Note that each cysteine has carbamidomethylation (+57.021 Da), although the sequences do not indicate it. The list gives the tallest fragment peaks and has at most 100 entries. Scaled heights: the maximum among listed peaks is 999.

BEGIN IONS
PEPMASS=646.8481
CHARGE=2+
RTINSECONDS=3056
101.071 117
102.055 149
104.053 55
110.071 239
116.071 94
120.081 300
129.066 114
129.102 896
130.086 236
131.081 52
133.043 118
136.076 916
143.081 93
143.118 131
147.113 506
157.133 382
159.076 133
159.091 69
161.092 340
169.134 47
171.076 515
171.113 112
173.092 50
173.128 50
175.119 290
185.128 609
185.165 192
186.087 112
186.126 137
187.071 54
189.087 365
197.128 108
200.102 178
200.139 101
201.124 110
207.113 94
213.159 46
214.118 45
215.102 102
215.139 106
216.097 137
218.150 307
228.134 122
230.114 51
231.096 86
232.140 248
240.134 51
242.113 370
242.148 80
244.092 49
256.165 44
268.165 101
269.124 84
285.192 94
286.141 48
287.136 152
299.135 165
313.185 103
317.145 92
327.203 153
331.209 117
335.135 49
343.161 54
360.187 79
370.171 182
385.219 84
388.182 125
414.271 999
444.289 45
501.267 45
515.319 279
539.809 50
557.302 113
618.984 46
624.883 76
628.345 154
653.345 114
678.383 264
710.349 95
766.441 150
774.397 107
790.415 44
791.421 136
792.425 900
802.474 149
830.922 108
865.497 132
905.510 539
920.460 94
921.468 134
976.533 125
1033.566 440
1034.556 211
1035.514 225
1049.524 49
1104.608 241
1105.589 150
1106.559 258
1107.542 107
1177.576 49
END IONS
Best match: TSAGALNYTPVAK
Match confidence: 0.50
Runners-up: TSAGAINYTPVAK - 0.50
Precursor neutral mass: 1291.682 Da
Peak labels (first sequence): 101.071: internal AG-CO | 129.066: internal AG | 129.102: y(1)-H2O | 130.086: y(1)-NH3 | 131.081: internal SA-CO | 136.076: Y immonium | 143.118: internal VA-CO | 147.113: y(1) | 157.133: internal AL-CO | 159.076: internal SA | 161.092: a(2) | 169.134: internal PV-CO | 171.076: b(2)-H2O | 171.113: internal VA | 185.128: internal AL | 189.087: b(2) | 197.128: internal PV | 200.102: internal AGA | 200.139: y(2)-H2O | 201.124: y(2)-NH3 | 216.097: internal SAG | 218.150: y(2) | 228.134: internal LN | 242.113: b(3)-H2O | 242.148: internal GAL | 268.165: internal PVA | 287.136: internal SAGA | 299.135: b(4)-H2O | 313.185: internal AGAL | 317.145: b(4) | 360.187: a(5) | 370.171: b(5)-H2O | 388.182: b(5) | 414.271: y(4) | 501.267: b(6) | 515.319: y(5) | 678.383: y(6) | 792.425: y(7) | 905.510: y(8) | 1033.566: y(10) | 1104.608: y(11)

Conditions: Proteolysis was carried out with trypsin.